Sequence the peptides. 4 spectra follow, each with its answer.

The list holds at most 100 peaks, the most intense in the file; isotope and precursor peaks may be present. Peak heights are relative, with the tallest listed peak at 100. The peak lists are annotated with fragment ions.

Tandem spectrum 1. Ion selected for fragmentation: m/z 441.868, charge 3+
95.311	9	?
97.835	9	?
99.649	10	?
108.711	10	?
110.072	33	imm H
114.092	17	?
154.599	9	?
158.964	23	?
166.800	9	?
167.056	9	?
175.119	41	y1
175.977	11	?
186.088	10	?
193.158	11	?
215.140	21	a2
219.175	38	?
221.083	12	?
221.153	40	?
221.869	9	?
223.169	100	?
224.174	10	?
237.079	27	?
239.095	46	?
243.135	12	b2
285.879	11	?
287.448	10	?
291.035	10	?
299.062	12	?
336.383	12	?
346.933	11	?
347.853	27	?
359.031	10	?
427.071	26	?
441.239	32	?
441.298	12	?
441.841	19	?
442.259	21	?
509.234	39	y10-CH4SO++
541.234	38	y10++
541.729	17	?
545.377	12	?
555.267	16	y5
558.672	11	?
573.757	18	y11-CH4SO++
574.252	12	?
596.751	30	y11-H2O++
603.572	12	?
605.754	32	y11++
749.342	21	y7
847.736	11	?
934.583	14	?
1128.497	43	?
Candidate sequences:
  IEGQM[Oxidation]HGGGHER, probability 90%

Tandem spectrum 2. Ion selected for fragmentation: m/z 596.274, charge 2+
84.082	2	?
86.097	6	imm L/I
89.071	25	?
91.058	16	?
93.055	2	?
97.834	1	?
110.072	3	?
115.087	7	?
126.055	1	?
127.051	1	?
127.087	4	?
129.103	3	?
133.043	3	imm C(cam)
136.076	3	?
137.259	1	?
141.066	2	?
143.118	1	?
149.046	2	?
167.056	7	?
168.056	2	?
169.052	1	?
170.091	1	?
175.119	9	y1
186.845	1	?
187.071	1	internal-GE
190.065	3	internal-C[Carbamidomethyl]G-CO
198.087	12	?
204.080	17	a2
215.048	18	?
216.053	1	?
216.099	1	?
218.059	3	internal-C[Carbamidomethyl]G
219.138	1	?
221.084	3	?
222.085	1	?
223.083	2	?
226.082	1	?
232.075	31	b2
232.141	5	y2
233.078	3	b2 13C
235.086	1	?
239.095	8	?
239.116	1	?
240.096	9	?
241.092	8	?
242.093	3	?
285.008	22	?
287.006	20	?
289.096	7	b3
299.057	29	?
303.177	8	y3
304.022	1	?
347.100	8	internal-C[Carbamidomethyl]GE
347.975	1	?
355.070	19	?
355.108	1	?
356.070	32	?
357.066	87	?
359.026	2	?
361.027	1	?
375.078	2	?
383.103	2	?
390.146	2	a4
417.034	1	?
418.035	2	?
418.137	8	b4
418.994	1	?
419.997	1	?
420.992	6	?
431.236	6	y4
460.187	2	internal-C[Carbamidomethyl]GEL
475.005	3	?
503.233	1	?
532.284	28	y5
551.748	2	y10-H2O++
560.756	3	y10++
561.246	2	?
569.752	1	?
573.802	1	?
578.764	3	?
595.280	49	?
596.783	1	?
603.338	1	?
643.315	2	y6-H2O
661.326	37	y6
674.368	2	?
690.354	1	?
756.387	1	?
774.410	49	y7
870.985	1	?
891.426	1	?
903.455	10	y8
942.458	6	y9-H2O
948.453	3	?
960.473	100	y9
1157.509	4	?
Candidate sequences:
  AC[Carbamidomethyl]GELETQAGR, probability 99%

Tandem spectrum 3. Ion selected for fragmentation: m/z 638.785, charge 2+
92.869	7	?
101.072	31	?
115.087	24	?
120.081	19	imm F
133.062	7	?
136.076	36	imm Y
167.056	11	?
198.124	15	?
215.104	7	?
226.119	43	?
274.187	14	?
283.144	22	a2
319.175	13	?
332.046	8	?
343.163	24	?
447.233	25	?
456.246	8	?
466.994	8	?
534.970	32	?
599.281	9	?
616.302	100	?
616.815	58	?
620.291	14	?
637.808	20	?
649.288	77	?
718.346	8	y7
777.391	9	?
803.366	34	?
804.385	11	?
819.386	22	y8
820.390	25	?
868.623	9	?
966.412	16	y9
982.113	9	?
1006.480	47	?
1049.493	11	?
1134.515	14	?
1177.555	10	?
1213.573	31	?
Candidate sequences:
  YFM[Oxidation]TAANNSNK, probability 90%

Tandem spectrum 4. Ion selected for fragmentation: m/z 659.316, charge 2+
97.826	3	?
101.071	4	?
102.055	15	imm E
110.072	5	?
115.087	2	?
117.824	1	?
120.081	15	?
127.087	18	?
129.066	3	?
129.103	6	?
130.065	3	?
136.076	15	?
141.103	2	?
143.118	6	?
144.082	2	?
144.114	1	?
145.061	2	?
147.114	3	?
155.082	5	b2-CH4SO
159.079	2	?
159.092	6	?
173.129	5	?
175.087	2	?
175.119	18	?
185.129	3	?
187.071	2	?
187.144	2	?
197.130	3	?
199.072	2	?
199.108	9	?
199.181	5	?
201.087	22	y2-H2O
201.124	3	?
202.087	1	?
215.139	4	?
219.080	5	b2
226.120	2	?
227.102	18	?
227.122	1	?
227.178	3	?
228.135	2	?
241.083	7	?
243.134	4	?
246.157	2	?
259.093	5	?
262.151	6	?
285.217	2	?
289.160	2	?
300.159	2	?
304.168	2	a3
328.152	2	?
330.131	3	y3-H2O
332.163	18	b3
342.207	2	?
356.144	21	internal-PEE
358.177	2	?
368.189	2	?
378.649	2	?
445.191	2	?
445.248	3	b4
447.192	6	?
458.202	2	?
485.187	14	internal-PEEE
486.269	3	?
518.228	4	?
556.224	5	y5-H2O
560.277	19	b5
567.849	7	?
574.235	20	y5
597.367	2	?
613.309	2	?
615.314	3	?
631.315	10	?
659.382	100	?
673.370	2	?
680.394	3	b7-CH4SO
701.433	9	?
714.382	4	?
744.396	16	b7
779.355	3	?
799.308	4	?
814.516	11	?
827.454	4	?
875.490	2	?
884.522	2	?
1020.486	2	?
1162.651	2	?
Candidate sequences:
  M[Oxidation]ALLDLAPEEEA, probability 98%

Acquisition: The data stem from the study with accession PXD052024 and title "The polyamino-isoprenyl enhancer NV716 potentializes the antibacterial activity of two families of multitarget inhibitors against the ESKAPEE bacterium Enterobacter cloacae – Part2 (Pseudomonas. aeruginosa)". The sample was sourced from Pseudomonas aeruginosa BWHPSA046. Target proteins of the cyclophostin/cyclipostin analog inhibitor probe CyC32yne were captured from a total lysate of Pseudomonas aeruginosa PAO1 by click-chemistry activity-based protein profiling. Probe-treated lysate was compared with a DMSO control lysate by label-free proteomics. Lysate (1 mg/mL) incubated with CyC32yne 200 µM or DMSO overnight; click reaction with desthiobiotin-PEG3-azide; acetone precipitation; streptavidin enrichment; in-gel trypsin digestion; nanoLC-MS/MS on Q Exactive Plus (HCD). The protease used was trypsin. Data were collected on Q Exactive Plus. The peak lists were processed by MaxQuant, which moves fragments of known charge to their 1+ m/z.